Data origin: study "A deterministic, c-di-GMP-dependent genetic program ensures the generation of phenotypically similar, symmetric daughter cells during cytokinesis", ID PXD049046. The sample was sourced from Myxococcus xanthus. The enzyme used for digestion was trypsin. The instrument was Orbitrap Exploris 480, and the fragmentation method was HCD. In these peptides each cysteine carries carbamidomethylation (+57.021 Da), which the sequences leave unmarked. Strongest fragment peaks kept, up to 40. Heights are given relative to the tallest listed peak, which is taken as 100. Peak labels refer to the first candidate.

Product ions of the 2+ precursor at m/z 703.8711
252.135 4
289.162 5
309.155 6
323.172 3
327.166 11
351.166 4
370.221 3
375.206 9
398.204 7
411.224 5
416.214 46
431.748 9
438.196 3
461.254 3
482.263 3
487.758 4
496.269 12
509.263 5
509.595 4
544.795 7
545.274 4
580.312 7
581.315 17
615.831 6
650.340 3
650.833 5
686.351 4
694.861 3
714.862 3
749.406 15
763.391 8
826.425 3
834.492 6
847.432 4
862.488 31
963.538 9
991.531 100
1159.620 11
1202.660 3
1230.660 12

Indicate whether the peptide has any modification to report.
No modifications to list.

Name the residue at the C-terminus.
Residue: alanine (A).

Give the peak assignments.
  416.21 y5
  826.43 y9
  370.22 b3 +VRN
  581.32 b5 +PN
  749.41 b7 +PA
  375.21 b7++
  862.49 b8 +L
  431.75 b8++
  991.53 b9 +E
  496.27 b9++
  544.80 b10++ +P
  1159.62 b11 +A
  580.31 b11++
  1230.66 b12 +A
  615.83 b12++
  398.20 y5-H2O
  487.76 b9-NH3++
  650.34 b13-H2O++
  650.83 b13-NH3++
  834.49 a8
  963.54 a9
  1202.66 a12
  694.86 parent-H2O++
  309.16 PNP internal
  327.17 PAAS internal
  411.22 PALE internal

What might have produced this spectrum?
VRNPNPALEPAASA - 0.99

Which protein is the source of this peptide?
Molybdopterin oxidoreductase, iron-sulfur binding subunit (MXAN_6079, Q1CZF9), residues 1044 to 1057.